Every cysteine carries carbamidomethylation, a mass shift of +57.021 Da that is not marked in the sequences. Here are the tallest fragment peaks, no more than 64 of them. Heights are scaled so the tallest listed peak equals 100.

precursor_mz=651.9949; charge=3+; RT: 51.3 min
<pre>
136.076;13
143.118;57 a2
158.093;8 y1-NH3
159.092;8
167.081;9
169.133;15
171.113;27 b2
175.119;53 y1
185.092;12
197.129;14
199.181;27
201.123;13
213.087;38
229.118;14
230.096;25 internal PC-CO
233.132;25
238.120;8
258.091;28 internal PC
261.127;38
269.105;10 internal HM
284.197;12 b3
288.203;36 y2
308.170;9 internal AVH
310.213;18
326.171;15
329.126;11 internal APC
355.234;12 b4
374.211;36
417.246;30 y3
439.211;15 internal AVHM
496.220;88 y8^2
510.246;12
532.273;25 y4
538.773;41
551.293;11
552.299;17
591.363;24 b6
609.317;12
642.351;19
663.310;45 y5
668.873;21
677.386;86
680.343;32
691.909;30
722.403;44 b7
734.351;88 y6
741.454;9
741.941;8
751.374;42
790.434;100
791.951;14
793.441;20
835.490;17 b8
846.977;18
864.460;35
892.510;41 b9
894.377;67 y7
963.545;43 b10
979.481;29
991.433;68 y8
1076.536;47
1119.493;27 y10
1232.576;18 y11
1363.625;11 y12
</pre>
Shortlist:
* AVIAVHMLGAPCAMDELR (near certain)
PTMs: only the fixed ones; Formula: C83H140N24O24S3; Error: -0.3 ppm; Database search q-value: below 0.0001; Protein match: L-alanine:N-amidino-3-keto-scyllo-inosamine aminotransferase (FRAAL4640, Q0RGV4); Organism: Frankia alni; Residues whose order the peaks leave open: A1-V2, V5-H6

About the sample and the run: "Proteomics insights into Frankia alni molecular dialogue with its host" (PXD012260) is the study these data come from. The sample is from Frankia alni ACN14a. Proteolytic enzyme: trypsin. What were the spectra measured on? Q Exactive.